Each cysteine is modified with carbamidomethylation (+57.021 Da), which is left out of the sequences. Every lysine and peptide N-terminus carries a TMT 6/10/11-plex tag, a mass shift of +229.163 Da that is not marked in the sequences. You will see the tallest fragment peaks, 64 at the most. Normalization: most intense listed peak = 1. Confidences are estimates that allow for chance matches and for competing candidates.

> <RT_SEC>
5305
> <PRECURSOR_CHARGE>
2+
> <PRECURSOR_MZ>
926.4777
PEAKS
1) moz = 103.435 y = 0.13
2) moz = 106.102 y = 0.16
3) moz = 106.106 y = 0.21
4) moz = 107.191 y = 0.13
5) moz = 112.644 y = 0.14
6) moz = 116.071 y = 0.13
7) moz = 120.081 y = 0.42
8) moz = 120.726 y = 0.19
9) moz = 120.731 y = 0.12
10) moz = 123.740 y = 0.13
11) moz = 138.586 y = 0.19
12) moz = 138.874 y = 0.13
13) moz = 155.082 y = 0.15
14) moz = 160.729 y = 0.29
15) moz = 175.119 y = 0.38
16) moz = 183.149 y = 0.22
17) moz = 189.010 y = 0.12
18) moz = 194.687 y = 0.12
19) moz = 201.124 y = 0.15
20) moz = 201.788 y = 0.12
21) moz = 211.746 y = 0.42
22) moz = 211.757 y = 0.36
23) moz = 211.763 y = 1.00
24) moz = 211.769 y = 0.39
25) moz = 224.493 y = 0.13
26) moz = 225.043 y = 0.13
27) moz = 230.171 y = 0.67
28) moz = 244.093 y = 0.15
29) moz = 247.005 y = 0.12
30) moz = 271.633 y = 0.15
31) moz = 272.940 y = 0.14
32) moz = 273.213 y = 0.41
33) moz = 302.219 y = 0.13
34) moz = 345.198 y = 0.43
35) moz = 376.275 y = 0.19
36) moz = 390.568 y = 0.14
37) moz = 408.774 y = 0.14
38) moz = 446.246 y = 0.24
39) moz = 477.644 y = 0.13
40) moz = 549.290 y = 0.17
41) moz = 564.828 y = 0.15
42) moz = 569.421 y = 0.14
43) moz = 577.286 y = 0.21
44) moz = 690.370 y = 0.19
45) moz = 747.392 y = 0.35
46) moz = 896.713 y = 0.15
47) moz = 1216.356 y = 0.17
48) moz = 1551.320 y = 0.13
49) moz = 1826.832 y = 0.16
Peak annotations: {"y1+ +R": 175.119, "b1+ +D": 345.198, "b2+ +T": 446.246, "b3+ +M": 577.286, "b4+ +L": 690.370, "b5+ +G": 747.392, "a3+": 549.290, "imm. F": 120.081, "tag ion": 230.171}
Peptide call: DTMLGLLANENFER
How sure: 0.90
Alternatives: none found
PTMs: only the fixed ones
Elemental formula: C77[13C]4H131N20[15N]O26S

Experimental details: The sample material stems from Drosophila melanogaster. Sample conditions: material: whole embryos; time: 3-5 h after egg laying (post-MZT); extract: iPOND streptavidin pull-down of EdU-labelled nascent chromatin; multiplexed conditions: EdU pulse and thymidine chase replicates. The digest was prepared with trypsin. Method used for fragmentation: HCD.